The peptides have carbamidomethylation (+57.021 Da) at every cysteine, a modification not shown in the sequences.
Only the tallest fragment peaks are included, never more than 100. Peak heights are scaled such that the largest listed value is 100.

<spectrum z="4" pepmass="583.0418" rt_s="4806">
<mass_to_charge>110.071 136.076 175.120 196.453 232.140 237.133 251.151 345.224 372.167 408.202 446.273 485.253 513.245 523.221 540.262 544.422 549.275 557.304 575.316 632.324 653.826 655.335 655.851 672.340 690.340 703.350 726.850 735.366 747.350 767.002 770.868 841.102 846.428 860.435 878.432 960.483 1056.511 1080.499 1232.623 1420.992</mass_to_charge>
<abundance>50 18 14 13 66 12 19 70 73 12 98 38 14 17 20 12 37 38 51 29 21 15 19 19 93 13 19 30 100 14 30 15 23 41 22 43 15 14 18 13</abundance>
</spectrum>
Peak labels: 175.120: y1+ +R, 232.140: y2+ +G, 345.224: y3+ +L, 446.273: y4+ +T, 575.316: y5+ +E, 690.340: y6+ +D, 846.428: y8+ +GV, 960.483: y9+ +N, 549.275: y10++ +H, 655.335: y12++ +LV, 735.366: y13++ +C, 372.167: b3+ +YAH, 485.253: b4+ +L, 632.324: b5+ +F, 747.350: b6+ +D, 860.435: b7+ +L, 1232.623: b10+ +CLV, 770.868: b13++ +HNG, 557.304: y5-H2O+, 672.340: y6-H2O+, 1080.499: y10-NH3+, 540.262: y10-H2O++, 726.850: y13-NH3++, 251.151: internal-HL, 408.202: internal-VHNG, 513.245: internal-HLFD, 110.071: imm(H), 136.076: imm(Y)
Top hit: YAHLFDLCLVHNGVDETLGR
Confidence in the match: secure
Mods: only the fixed ones
Molecular formula: C103H157N29O31S
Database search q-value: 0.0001
From protein: 55 kDa erythrocyte membrane protein (Mpp1, Q6F6B2)
Observed mass: 2328.138 Da
Order not fixed by the main ion series: Y1-H3, L9-V10

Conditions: The sample analysed here came from Rattus norvegicus. The peptides come from proteins digested with trypsin. The peptide ions were fragmented by HCD; the mass spectrometer was Orbitrap Exploris 480.